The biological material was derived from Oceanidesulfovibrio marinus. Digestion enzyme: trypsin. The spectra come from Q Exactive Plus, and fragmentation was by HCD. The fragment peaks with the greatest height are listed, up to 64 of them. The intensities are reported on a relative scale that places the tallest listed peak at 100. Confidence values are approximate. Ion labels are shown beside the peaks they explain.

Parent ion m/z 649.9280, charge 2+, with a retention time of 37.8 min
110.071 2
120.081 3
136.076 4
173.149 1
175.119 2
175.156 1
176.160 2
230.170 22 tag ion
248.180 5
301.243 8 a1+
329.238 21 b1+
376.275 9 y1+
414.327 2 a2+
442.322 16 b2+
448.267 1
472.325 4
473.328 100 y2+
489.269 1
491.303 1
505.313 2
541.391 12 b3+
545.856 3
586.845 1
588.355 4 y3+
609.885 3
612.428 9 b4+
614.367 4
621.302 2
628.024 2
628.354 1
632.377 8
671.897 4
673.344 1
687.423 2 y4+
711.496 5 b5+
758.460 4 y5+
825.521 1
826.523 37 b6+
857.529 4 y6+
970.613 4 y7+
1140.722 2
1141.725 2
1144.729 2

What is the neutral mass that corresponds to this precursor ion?
The m/z less the proton mass (1.00728), all multiplied by 2, is 1297.841 Da.

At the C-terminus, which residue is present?
K, that is, lysine.

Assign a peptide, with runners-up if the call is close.
(tmt)-VIVAVDPK(tmt) (prob. 99%)